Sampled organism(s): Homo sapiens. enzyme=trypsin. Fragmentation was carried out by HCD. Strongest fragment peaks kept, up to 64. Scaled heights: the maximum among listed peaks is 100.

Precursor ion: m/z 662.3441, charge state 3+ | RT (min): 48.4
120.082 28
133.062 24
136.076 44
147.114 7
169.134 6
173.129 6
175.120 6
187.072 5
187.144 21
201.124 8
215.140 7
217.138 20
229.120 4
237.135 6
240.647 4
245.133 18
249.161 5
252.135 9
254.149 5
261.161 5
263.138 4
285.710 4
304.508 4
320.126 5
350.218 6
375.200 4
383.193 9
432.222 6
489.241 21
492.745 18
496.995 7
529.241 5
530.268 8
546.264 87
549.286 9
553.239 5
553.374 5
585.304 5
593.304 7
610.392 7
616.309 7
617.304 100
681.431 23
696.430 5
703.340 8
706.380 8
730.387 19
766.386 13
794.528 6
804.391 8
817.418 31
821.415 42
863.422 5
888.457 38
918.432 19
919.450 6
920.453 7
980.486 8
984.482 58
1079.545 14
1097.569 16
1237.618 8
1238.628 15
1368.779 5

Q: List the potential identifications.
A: VHIADGLDYIASLAGGGEAR, probability 99%

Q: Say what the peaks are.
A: 617.304 = y7; 546.264 = y6; 984.482 = b9; 136.076 = immonium Y; 821.415 = b8; 888.457 = y10; 817.418 = y9; 489.241 = y5; 730.387 = y8; 492.745 = b9++; 1097.569 = b10; 549.286 = b10++; 1237.618 = b12-H2O; 201.124 = int. SL; 593.304 = b6; 175.120 = y1; 237.135 = b2; 173.129 = int. SL-CO; 432.222 = y4; 350.218 = b3; 529.241 = y6-NH3; 187.072 = int. AD; 229.120 = int. LD; 375.200 = y3

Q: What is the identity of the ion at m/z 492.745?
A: Ion: b9++. m/z: 492.745. Corresponds to the first 9 residues (VHIADGLDY), charge 2+.

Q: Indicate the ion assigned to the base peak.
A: m/z 617.304 is labelled y7, which refers to the last 7 residues (AGGGEAR), charge 1+.

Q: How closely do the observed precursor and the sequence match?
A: Calculated m/z: 662.3411; error: +4.6 ppm.